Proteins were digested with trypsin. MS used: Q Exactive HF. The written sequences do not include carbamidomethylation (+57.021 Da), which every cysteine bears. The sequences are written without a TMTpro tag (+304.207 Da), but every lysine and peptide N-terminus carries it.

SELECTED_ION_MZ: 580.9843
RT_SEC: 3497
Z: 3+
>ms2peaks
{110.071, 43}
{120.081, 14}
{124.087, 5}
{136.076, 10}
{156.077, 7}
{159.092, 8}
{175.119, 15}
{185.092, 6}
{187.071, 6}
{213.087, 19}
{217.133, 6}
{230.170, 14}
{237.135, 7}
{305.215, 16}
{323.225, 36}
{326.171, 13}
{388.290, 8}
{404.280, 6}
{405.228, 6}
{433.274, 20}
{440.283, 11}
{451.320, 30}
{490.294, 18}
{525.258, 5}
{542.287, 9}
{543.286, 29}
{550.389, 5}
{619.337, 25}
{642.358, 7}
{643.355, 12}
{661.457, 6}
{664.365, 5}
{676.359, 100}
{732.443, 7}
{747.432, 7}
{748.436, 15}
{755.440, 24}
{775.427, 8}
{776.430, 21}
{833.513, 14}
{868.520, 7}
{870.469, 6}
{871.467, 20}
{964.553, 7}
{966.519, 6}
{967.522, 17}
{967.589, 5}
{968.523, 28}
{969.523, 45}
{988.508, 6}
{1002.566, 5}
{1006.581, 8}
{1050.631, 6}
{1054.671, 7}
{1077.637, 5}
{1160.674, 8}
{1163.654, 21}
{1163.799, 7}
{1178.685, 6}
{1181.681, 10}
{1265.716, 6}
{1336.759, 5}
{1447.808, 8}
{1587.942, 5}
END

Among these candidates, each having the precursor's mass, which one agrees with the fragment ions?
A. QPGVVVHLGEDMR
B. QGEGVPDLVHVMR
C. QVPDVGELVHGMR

B
Matched b and y ions by option: 2 for A, 9 for B and 2 for C.

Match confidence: secure, 99%
Explained peaks: {"110.07": "Imm-H", "175.12": "y1", "305.22": "tag ion", "326.17": "internal PDL", "405.23": "y3", "433.27": "b1", "490.29": "b2", "525.26": "y4-NH3", "542.29": "y4", "619.34": "b3", "676.36": "b4", "747.43": "a5", "775.43": "b5", "966.52": "y8"}